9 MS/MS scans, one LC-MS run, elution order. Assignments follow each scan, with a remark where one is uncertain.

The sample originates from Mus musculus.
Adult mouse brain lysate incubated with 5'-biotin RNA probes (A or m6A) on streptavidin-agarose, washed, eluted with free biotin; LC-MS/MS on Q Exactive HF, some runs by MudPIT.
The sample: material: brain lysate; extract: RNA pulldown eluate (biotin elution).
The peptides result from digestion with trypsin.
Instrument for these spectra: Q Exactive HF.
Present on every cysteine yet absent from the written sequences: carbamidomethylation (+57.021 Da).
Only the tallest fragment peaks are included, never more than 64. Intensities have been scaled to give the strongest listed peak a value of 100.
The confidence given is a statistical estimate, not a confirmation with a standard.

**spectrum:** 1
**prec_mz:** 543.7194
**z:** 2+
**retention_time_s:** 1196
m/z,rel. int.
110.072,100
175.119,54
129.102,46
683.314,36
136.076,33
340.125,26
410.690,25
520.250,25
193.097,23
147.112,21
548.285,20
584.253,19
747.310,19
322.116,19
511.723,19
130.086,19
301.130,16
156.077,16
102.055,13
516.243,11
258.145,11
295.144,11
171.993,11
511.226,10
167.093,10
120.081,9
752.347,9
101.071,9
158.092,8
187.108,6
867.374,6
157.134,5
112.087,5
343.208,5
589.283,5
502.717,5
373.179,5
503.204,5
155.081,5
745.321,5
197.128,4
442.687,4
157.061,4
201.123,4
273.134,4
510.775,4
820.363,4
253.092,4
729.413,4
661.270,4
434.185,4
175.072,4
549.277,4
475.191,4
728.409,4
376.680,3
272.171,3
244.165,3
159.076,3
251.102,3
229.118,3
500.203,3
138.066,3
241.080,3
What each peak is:
* 110.072 = imm H
* 175.119 = y1
* 683.314 = y5-CH4SO
* 136.076 = imm Y
* 340.125 = b3
* 410.690 = y6-CH4SO^2+
* 520.250 = y4-CH4SO
* 584.253 = y4
* 747.310 = y5
* 322.116 = b3-H2O
* 511.723 = prec-CH4SO^2+
* 120.081 = imm F
* 158.092 = y1-NH3
* 112.087 = imm R-NH3
* 442.687 = y6^2+
* 175.072 = a2
* 500.203 = y7^2+
Candidate peptides:
1) SDHYFM(+15.99)DR	99%
Formula: C46H63N13O16S
Backbone bonds with an ion: 5 of 7
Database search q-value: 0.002
Taxon: Mus musculus
Order taken from the database: F5-D7

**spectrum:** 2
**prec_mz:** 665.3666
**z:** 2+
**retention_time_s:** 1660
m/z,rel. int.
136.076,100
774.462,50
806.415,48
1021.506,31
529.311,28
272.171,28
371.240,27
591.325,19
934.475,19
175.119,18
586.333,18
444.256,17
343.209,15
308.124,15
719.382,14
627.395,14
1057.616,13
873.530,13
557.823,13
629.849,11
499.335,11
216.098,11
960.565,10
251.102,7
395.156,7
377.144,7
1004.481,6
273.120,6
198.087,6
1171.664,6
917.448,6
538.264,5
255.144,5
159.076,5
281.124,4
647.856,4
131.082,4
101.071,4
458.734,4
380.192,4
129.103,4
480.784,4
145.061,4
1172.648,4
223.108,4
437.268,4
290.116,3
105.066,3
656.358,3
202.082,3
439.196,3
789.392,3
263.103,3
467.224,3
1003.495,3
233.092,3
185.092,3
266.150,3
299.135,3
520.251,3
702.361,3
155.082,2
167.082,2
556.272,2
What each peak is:
* 774.462 = y6
* 529.311 = y9^2+
* 371.240 = y3
* 175.119 = y1
* 586.333 = y11^2+
* 627.395 = y5
* 1057.616 = y9
* 873.530 = y7
* 557.823 = y10^2+
* 629.849 = y12^2+
* 499.335 = y4
* 216.098 = b3
* 960.565 = y8
* 273.120 = b4
* 198.087 = b3-H2O
* 1171.664 = y11
* 538.264 = b7-H2O
* 159.076 = b2
* 131.082 = a2
* 101.071 = imm Q
* 480.784 = y8^2+
* 145.061 = internal SG
* 437.268 = y7^2+
* 656.358 = prec-H2O^2+
* 202.082 = internal SGG
* 439.196 = b6-H2O
* 185.092 = internal PS
* 299.135 = internal SGGP
* 155.082 = internal GP
* 167.082 = internal PS-H2O
* 556.272 = b7
Candidate peptides:
1) ASGGPSVFQKPVR	98%
Formula: C59H96N18O17
Backbone bonds with an ion: 11 of 12
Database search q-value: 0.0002
Taxon: Mus musculus
Order taken from the database: P11-V12

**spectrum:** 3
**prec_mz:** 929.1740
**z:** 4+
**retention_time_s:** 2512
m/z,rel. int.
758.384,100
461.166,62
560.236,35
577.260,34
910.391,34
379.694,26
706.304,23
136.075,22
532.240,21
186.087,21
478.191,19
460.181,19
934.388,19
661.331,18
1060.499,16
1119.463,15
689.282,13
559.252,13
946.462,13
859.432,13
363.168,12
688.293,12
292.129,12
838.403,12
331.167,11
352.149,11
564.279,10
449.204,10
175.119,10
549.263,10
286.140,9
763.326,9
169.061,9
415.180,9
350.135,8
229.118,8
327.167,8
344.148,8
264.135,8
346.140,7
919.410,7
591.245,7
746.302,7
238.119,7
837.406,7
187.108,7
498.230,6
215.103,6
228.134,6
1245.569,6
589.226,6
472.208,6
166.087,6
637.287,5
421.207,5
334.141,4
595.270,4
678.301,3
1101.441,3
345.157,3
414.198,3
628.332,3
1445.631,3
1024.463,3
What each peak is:
* 758.384 = y6
* 379.694 = y6^2+
* 136.075 = imm Y
* 186.087 = b2
* 934.388 = b10
* 661.331 = y5
* 1060.499 = y9
* 1119.463 = b12
* 946.462 = y8
* 859.432 = y7
* 331.167 = y5^2+
* 564.279 = y4
* 175.119 = y1
* 286.140 = internal STP
* 169.061 = b2-NH3
* 350.135 = internal AYD
* 327.167 = internal PSAA
* 498.230 = b6
* 228.134 = internal GAV
* 1245.569 = y11
* 421.207 = y7-H2O^2+
* 1445.631 = b16
Candidate peptides:
1) GQPGSAYDGTGQPSAAYLSM(+15.99)SQGAVANANSTPPPYER	90%
Formula: C157H237N45O58S
Backbone bonds with an ion: 13 of 36
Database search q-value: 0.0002
Taxon: Mus musculus
Order taken from the database: G1-Q2, P3-A6, Y7-T10, G11-Q12, P13-A16, Y17-A26, N27-A28, P34-E36

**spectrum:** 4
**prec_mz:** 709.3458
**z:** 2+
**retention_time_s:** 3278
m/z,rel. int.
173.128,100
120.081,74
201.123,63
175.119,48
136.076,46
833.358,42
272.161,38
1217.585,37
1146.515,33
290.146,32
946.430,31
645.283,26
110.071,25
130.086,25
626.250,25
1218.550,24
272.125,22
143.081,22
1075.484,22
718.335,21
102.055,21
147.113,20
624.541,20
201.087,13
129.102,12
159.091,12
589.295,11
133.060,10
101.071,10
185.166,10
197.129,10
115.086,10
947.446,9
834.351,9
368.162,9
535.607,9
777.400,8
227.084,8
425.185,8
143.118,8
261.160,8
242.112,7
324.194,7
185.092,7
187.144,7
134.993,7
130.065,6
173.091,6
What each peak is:
* 173.128 = a2
* 201.123 = b2
* 175.119 = y1
* 833.358 = y7
* 272.161 = b3
* 1217.585 = y11
* 1146.515 = y10
* 290.146 = y2
* 946.430 = y8
* 272.125 = internal AAE
* 143.081 = internal AA
* 1075.484 = y9
* 718.335 = y6
* 102.055 = imm E
* 201.087 = internal AE
* 589.295 = y5
* 115.086 = internal AA-CO
* 173.091 = internal AE-CO
Candidate peptides:
1) SIAAELDELADDR	99%
Formula: C58H96N16O25
Backbone bonds with an ion: 9 of 12
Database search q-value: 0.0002
Taxon: Mus musculus
Order taken from the database: S1-I2, L9-D11

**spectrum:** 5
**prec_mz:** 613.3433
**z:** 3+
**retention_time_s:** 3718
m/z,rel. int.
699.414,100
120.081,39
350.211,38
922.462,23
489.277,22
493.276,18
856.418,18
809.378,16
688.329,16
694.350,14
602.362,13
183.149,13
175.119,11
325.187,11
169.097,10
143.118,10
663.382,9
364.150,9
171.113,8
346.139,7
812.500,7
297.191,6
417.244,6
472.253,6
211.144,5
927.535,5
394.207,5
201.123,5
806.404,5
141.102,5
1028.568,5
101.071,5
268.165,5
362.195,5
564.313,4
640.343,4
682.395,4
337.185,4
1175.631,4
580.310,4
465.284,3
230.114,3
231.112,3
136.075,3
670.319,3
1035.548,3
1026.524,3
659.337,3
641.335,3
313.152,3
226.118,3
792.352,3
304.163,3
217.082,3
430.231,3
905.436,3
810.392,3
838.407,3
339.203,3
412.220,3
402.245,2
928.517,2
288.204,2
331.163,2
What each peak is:
* 699.414 = y6
* 120.081 = imm F
* 350.211 = y6^2+
* 489.277 = y4
* 493.276 = internal PAPAGV
* 602.362 = y5
* 183.149 = internal IP-CO
* 175.119 = y1
* 325.187 = internal PAGV
* 169.097 = internal AP
* 143.118 = a2
* 663.382 = b8
* 364.150 = internal FTD
* 171.113 = b2
* 346.139 = internal FTD-H2O
* 812.500 = y7
* 472.253 = y4-NH3
* 211.144 = internal IP
* 394.207 = internal PAPAG
* 201.123 = internal IS
* 141.102 = internal AP-CO
* 1028.568 = y9
* 268.165 = b3
* 564.313 = b7
* 682.395 = y6-NH3
* 337.185 = internal APAP
* 1175.631 = y10
* 1026.524 = b11
* 226.118 = internal PAG
* 217.082 = internal TD
* 339.203 = b4
* 412.220 = internal PISN
* 402.245 = y3
* 288.204 = y2
Candidate peptides:
1) VAPAPAGVFTDIPISNIR	99%
Formula: C84H136N22O24
Backbone bonds with an ion: 13 of 17
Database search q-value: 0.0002
Taxon: Mus musculus
Order taken from the database: V1-A2, P5-G7, T10-D11
Likely interfering peptide: TTQVTQFILDNYIER, charge 3, m/z 614.32; its peaks: y2 304.163, b3 331.163, y3 417.244, b4 430.231, y4 580.310, b6 659.337, y5 694.350, b7 806.404, y6 809.378, y7 922.462, y8 1035.548

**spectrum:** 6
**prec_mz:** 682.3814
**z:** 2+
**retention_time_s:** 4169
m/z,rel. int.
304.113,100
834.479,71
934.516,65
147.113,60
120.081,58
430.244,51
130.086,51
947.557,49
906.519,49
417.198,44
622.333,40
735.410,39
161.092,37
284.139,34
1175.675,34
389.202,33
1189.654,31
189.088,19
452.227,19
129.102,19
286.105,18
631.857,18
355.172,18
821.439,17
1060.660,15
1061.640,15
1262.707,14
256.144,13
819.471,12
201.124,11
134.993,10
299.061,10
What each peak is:
* 304.113 = b3
* 834.479 = y7
* 947.557 = y8
* 417.198 = b4
* 389.202 = a4
* 1189.654 = b11
* 286.105 = b3-H2O
* 1060.660 = y9
Candidate peptides:
1) DSTILQKSTKSR	90%
Formula: C56H102N18O21
Backbone bonds with an ion: 4 of 11
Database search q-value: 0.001
Taxon: Mus musculus
Order taken from the database: D1-T3, Q6-S11

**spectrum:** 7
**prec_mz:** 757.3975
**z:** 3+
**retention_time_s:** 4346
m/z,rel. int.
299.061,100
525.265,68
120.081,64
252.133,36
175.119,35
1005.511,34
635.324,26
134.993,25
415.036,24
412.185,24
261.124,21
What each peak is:
* 525.265 = b5
* 120.081 = imm F
* 175.119 = y1
* 1005.511 = y8
* 635.324 = y5
* 412.185 = b4
Candidate peptides:
1) (-17.03)-QVSNLLATNEVLLEQNAQFR	90%
Formula: C99H160N28O33
Backbone bonds with an ion: 5 of 19
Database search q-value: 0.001
Taxon: Mus musculus
Order taken from the database: Q1-N4, L6-L12, L13-Q15, N16-F19

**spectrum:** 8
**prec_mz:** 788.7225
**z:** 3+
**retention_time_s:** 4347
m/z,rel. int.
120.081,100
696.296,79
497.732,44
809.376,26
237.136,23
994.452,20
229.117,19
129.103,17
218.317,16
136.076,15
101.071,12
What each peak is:
* 120.081 = imm F
* 696.296 = b6
* 497.732 = b9^2+
* 809.376 = b7
* 237.136 = b2
* 994.452 = b9
* 229.117 = internal VE
* 129.103 = y1-H2O
* 101.071 = imm Q
Candidate peptides:
1) HVSDEQIQGFVENLM(+15.99)VEVFK	60%

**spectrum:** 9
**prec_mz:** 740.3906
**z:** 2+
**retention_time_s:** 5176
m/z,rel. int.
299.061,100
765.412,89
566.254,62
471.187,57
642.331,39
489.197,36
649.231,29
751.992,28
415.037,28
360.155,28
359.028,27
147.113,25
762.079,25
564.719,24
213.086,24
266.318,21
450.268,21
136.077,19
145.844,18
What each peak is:
* 765.412 = y7
* 471.187 = b4-H2O
* 489.197 = b4
* 360.155 = b3
* 147.113 = y1
* 450.268 = y4
Candidate peptides:
1) (-17.03)-QFTELLSDIGFVK	90%
Formula: C70H106N14O21
Backbone bonds with an ion: 5 of 12
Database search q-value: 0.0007
Taxon: Mus musculus
Order taken from the database: Q1-T3, S7-I9, G10-V12